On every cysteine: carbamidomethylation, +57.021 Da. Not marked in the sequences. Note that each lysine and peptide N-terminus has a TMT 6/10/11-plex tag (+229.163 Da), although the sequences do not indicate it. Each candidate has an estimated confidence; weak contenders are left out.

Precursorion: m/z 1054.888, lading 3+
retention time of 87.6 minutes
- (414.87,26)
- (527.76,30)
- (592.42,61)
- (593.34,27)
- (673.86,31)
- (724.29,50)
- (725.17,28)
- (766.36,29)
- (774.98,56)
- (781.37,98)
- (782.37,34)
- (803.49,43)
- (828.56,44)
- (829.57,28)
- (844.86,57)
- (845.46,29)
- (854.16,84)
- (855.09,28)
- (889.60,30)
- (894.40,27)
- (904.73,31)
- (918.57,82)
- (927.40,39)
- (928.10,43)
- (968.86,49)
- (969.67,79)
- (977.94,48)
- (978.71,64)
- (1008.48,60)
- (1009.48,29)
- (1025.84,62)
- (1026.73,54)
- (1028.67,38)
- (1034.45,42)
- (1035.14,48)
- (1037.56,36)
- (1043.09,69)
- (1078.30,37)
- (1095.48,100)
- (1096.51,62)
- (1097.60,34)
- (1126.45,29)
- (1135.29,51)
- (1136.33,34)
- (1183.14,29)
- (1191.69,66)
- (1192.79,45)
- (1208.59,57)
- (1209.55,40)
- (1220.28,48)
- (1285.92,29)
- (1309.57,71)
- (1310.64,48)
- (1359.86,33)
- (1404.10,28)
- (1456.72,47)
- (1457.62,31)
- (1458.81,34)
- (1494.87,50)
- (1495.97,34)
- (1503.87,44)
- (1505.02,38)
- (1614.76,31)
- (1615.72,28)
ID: QLKPEEYTTGTFTLSNLGMFGVDR
Reliability: 99%
Formula: C136[13C]8H226N32[15N]2O43S | Calculated mass: 3161.6473 Da | Explained intensity: 59% | Cleavages seen: 16 of 23 | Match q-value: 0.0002 | Observed mass: 3161.642 Da
Ions assigned: b3^2 = 414.87 | b5^2 = 527.76 | b6^2 = 592.42 | b7^2 = 673.86 | y6 = 724.29 | y6 M+1 = 725.17 | b9^2 = 774.98 | y7 = 781.37 | y7 M+1 = 782.37 | b10^2 = 803.49 | b3 = 828.56 | b3 M+1 = 829.57 | b11^2 = 854.16 | y8 = 894.40 | b12^2 = 927.40 | b13^2 = 977.94 | y9 = 1008.48 | y9 M+1 = 1009.48 | b14^2 = 1034.45 | b15^2 = 1078.30 | y10 = 1095.48 | y10 M+1 = 1096.51 | b16-18^2 or b16-17^2 = 1126.45 | b16^2 = 1135.29 | b17-17^2 or b17-18^2 = 1183.14 | b17^2 = 1191.69 | y11 = 1208.59 | y11 M+1 = 1209.55 | b18^2 = 1220.28 | b19^2 = 1285.92 | y12 = 1309.57 | y12 M+1 = 1310.64 | y13 = 1456.72 | y13 M+1 = 1457.62 | b23^2 = 1494.87 | y15 = 1614.76 | y15 M+1 = 1615.72

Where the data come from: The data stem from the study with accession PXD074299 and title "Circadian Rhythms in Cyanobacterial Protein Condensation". Sample organism: Synechococcus elongatus PCC 7942 = FACHB-805. The study asks how the circadian clock controls glycogen metabolism in the cyanobacterium Synechococcus elongatus PCC 7942, focusing on rhythmic condensation of glycogen synthase GlgA. Cells collected at dawn and dusk were separated into insoluble pellet and soluble supernatant fractions, and their proteomes were compared by TMT-labelled quantitative proteomics. Recorded for this sample: strain: PCC 7942; time: dawn; extract: soluble supernatant fraction. Cleavage enzyme: trypsin. Instrument used: Orbitrap Fusion Lumos. Fragmentation used: CID. MS2 resolution: low (0.5 m/z tolerance).